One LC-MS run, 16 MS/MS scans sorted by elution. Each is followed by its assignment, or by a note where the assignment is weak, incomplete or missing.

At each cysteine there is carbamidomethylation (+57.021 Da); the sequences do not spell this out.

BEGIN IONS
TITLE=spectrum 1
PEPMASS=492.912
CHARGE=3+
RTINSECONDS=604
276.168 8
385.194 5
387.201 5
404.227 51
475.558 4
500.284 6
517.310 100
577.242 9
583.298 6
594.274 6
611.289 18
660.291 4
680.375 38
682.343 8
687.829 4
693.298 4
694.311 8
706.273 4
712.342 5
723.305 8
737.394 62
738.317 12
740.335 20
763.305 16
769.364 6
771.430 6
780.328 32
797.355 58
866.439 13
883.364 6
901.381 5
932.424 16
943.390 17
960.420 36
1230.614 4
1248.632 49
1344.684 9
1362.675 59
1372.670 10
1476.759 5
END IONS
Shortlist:
- NNRPEEGYLQTR (secure)
Molecular formula: C61H97N21O22 | Explained intensity: 85% | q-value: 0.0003
Peak annotations: y2 276.168 | y3 404.227 | y4 517.310 | y5 680.375 | y6 737.394 | y7 866.439 | y10 1248.632 | y11 1362.675 | b3 385.194 | b5 611.289 | b6 740.335 | b7 797.355 | b8 960.420 | y3-NH3 387.201 | y4-NH3 500.284 | y10-H2O 1230.614 | y11-H2O 1344.684 | b6-NH3 723.305 | b7-NH3 780.328 | b8-NH3 943.390 | a5 583.298 | a6 712.342 | a7 769.364 | a8 932.424

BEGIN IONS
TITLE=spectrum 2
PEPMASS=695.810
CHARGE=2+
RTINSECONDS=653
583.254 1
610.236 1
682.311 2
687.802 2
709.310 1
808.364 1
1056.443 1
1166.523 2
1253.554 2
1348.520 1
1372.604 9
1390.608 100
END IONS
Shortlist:
- HSDSGVVVCDGMK (probable)
Molecular formula: C55H91N17O21S2 | Explained intensity: 90% | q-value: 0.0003
Peak annotations: y5 610.236 | y6 709.310 | y7 808.364 | y11 1166.523 | y12 1253.554 | b6 583.254 | b7 682.311 | b10 1056.443 | precursor 1390.608

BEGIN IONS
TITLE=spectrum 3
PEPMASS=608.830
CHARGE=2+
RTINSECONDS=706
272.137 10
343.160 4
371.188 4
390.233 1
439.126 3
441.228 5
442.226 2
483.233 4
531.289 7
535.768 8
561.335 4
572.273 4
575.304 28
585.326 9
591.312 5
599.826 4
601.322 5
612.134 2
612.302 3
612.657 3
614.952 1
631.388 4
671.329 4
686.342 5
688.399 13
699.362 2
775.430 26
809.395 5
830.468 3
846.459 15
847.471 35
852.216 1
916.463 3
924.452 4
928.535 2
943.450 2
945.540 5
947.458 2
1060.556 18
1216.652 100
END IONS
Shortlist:
- GVDVASLNADKK (secure)
Molecular formula: C51H89N15O19 | Explained intensity: 63% | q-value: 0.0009
Peak annotations: y3 390.233 | y5 575.304 | y6 688.399 | y7 775.430 | y8 846.459 | y9 945.540 | y10 1060.556 | b4 371.188 | b5 442.226 | b11++ 535.768 | b9-H2O 809.395 | b10-H2O 924.452 | precursor-H2O++ 599.826 | precursor 1216.652

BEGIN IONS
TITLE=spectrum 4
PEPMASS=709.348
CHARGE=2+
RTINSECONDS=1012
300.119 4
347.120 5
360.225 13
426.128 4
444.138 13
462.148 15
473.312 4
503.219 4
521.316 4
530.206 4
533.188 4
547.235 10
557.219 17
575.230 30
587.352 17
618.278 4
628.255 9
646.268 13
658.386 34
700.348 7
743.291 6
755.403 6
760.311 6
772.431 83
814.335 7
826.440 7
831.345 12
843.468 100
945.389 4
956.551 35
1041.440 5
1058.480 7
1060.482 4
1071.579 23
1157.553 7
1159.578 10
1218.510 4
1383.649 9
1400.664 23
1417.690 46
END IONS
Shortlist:
- GSDSDLANANIVNK (secure)
Molecular formula: C57H96N18O24 | Explained intensity: 86% | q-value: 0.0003
Peak annotations: y3 360.225 | y4 473.312 | y5 587.352 | y6 658.386 | y7 772.431 | y8 843.468 | y9 956.551 | y10 1071.579 | b4 347.120 | b5 462.148 | b6 575.230 | b7 646.268 | b8 760.311 | b9 831.345 | b10 945.389 | b11 1058.480 | b12 1157.553 | y7-NH3 755.403 | y8-NH3 826.440 | b5-H2O 444.138 | b6-H2O 557.219 | b7-H2O 628.255 | b8-NH3 743.291 | b11-NH3 1041.440 | a6 547.235 | precursor-H2O++ 700.348 | precursor 1417.690

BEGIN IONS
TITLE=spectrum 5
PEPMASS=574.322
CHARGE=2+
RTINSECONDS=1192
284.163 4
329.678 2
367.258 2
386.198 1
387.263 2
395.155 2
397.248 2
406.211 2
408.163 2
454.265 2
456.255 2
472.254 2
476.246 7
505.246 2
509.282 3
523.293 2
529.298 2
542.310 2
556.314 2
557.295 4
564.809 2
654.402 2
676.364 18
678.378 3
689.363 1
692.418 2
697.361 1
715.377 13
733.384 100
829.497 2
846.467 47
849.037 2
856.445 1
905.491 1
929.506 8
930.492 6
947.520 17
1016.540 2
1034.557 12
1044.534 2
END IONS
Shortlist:
- LSTIGTVDVSR (secure)
Molecular formula: C48H86N14O18 | Explained intensity: 83% | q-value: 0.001
Peak annotations: y4 476.246 | y6 676.364 | y7 733.384 | y8 846.467 | y9 947.520 | y10 1034.557 | y6-H2O++ 329.678 | y7-H2O 715.377 | y9-H2O 929.506 | y9-NH3 930.492 | y10-H2O 1016.540 | b3-H2O 284.163 | b4-H2O 397.248 | b5-H2O 454.265

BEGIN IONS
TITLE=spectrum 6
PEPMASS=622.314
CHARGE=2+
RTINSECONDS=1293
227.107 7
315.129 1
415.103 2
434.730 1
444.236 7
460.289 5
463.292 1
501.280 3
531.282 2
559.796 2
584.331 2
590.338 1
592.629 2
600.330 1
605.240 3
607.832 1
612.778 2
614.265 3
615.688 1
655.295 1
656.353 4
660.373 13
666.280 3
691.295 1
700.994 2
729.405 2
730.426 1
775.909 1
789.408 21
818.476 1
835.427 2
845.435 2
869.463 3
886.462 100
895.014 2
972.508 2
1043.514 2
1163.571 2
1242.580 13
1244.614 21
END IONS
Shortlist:
- EDIPEAELATR (secure)
Molecular formula: C52H86N14O21 | Explained intensity: 58% | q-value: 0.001
Peak annotations: y4 460.289 | y6 660.373 | y7 789.408 | y8 886.462 | b6 655.295 | y8-H2O++ 434.730

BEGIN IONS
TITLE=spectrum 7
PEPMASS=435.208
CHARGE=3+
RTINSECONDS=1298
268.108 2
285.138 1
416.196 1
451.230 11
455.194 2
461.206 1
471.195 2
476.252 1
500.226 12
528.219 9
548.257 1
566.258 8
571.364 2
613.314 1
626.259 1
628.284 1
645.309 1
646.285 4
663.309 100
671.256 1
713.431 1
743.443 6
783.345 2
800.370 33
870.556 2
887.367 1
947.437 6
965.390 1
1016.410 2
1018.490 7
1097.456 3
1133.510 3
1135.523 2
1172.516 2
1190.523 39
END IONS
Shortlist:
- LGDAFHPDFER (secure)
Molecular formula: C59H82N16O18 | Explained intensity: 76% | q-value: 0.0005
Peak annotations: y3 451.230 | y4 566.258 | y5 663.309 | y6 800.370 | y7 947.437 | y9 1133.510 | y10 1190.523 | y5-NH3 646.285 | y6-NH3 783.345 | y10-H2O 1172.516

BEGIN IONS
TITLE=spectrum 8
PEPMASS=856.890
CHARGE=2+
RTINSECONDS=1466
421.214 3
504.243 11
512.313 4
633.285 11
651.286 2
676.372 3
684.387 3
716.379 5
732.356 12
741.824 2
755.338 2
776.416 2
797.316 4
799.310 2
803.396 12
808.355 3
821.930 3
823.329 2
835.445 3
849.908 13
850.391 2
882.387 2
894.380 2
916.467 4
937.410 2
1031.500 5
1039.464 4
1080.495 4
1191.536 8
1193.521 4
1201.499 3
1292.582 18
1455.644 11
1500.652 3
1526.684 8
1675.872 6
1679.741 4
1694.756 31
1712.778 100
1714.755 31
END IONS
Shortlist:
- VSAYTCDLAVEAEER (secure)
Molecular formula: C71H113N19O28S | Explained intensity: 60% | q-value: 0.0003
Peak annotations: y4 504.243 | y5 633.285 | y6 732.356 | y7 803.396 | y8 916.467 | y9 1031.500 | y10 1191.536 | y11 1292.582 | y12 1455.644 | y13 1526.684 | b4 421.214 | b7 797.316 | b10 1080.495 | y13-NH3++ 755.338 | precursor 1712.778

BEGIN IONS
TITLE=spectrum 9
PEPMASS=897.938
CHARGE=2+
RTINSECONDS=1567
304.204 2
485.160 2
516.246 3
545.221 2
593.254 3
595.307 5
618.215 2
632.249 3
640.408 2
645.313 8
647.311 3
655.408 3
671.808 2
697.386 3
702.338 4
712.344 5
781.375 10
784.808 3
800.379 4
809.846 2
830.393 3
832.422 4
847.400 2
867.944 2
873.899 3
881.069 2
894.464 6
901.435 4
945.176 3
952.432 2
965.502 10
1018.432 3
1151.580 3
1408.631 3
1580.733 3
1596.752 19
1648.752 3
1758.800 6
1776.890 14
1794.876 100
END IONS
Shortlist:
- VVSTEEGQALADEYGVK (secure)
Molecular formula: C77H123N19O30 | Explained intensity: 64% | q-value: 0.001
Peak annotations: y5 595.307 | y7 781.375 | y8 894.464 | y9 965.502 | y15 1596.752 | b6 645.313 | b7 702.338 | b8 830.393 | b9 901.435 | b16 1648.752 | precursor 1794.876

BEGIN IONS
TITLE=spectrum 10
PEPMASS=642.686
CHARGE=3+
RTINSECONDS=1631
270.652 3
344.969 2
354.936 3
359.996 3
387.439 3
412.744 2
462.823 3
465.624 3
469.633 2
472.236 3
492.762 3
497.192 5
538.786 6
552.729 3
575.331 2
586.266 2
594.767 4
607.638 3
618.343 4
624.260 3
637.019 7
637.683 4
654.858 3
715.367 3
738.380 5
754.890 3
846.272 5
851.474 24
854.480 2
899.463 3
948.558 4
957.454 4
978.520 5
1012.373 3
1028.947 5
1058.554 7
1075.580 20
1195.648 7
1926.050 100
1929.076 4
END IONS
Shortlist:
- KGGSTHLGLPVFNTVAEAK (probable)
Molecular formula: C86H140N24O26 | Explained intensity: 29% | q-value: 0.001
Peak annotations: y6 618.343 | y9 978.520 | y10 1075.580 | y18++ 899.463 | b8 738.380 | b9 851.474 | b13++ 654.858 | y7-NH3 715.367 | y10-NH3 1058.554 | precursor-NH3+++ 637.019

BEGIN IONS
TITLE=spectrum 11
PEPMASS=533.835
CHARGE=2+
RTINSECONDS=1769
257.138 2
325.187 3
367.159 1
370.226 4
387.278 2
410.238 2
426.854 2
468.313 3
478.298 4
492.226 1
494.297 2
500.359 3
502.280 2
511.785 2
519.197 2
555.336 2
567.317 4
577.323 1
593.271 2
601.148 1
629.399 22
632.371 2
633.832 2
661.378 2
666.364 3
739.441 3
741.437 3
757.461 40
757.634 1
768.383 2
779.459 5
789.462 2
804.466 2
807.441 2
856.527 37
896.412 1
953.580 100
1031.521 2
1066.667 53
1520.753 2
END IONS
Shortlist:
- IPVQELVLR (secure)
Molecular formula: C49H87N13O13 | Explained intensity: 84% | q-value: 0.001
Peak annotations: y3 387.278 | y4 500.359 | y5 629.399 | y6 757.461 | y7 856.527 | y8 953.580 | b5 567.317 | b7 779.459 | y6-H2O 739.441 | y6-H2O++ 370.226 | precursor 1066.667 | int(PVQ) 325.187

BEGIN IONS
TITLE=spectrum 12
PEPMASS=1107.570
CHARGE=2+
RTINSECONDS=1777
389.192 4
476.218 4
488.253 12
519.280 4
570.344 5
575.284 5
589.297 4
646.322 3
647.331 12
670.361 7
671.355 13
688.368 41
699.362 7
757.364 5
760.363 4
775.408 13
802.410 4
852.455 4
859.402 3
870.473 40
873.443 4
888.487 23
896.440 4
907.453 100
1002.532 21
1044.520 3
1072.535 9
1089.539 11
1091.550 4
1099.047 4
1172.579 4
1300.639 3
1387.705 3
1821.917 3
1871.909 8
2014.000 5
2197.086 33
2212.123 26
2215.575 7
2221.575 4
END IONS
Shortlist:
- ISAANLEQSQGLELNDVGEAR (probable)
Molecular formula: C91H152N28O36 | Explained intensity: 11% | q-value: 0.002
Peak annotations: y6 646.322 | y7 760.363 | y8 873.443 | y11 1172.579 | y12 1300.639 | y13 1387.705 | y17 1871.909 | y19 2014.000 | b7 699.362 | b9-H2O 896.440 | b18-H2O 1821.917 | precursor-NH3++ 1099.047

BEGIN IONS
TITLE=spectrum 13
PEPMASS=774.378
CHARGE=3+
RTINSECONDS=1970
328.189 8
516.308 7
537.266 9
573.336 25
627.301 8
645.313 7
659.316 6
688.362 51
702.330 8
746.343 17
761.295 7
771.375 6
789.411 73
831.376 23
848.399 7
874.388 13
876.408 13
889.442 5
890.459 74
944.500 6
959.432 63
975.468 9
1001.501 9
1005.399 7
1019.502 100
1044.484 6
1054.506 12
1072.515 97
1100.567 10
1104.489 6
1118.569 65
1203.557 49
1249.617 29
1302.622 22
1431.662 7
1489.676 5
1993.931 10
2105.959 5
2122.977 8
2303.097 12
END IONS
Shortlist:
- VVETSEGEQLMVETTDGDIIR (secure)
Molecular formula: C96H161N25O39S | Explained intensity: 83% | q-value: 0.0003
Peak annotations: y5 573.336 | y6 688.362 | y7 789.411 | y8 890.459 | y9 1019.502 | y10 1118.569 | y11 1249.617 | y18 1993.931 | y19 2122.977 | b3 328.189 | b6 645.313 | b7 702.330 | b8 831.376 | b9 959.432 | b10 1072.515 | b11 1203.557 | b12 1302.622 | b13 1431.662 | y10-H2O 1100.567 | y19-NH3 2105.959 | b6-H2O 627.301 | b10-H2O 1054.506

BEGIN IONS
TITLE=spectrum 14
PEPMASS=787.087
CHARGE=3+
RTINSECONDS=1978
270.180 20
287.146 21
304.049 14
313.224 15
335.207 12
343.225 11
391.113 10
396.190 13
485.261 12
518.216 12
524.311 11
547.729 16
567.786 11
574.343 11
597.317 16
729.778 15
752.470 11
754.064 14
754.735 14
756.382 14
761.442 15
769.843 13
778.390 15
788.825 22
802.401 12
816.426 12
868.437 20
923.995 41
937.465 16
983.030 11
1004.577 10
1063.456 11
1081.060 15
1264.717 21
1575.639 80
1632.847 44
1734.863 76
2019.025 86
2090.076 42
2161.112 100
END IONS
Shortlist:
- VVAAGDITTFNIQHGYVEGLVR (uncertain)
Peak annotations: y14 1632.847 | y16++ 923.995 | y18 2019.025 | y19 2090.076 | y20 2161.112 | y20++ 1081.060 | y21+++ 754.064 | b3 270.180

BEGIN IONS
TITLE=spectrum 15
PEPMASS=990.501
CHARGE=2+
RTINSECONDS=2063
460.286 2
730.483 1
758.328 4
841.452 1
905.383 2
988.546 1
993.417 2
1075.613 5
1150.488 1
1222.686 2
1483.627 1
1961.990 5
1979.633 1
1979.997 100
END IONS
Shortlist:
- DPSIDTEFSGTTAVVSVVR (uncertain)
Peak annotations: y4 460.286 | y11 1075.613 | y12 1222.686 | b7 758.328 | b8 905.383 | b11 1150.488 | precursor 1979.997

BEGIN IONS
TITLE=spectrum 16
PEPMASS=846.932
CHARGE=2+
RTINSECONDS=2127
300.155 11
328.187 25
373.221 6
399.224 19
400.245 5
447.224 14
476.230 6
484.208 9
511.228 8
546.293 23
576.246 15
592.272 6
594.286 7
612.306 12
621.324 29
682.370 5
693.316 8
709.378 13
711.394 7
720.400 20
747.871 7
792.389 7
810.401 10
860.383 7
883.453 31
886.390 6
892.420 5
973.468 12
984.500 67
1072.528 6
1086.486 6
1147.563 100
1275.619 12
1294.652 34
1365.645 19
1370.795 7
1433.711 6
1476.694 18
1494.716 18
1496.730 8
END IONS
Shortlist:
- VVEAFYTYVFTEPK (secure)
Molecular formula: C83H117N15O23 | Explained intensity: 71% | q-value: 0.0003
Peak annotations: y5 621.324 | y6 720.400 | y7 883.453 | y8 984.500 | y9 1147.563 | y10 1294.652 | y12 1494.716 | y12++ 747.871 | b3 328.187 | b4 399.224 | b5 546.293 | b7 810.401 | b8 973.468 | b9 1072.528 | y12-H2O 1476.694 | b7-H2O 792.389 | int(VEA) 300.155 | int(VEAF) 447.224

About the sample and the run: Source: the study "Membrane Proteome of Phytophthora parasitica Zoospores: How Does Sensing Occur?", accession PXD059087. Material from Phytophthora nicotianae was analysed. Conditions of this sample: material: zoospore cell body membrane fraction; time: zoospore stage; medium: V8 liquid medium, then 2% water agar for 7 days, zoospores released in water; extract: membrane-enriched (Mem-PER), SDS-PAGE gel band in-gel tryptic digest. The proteins were cleaved with trypsin. The spectra were recorded on timsTOF Pro.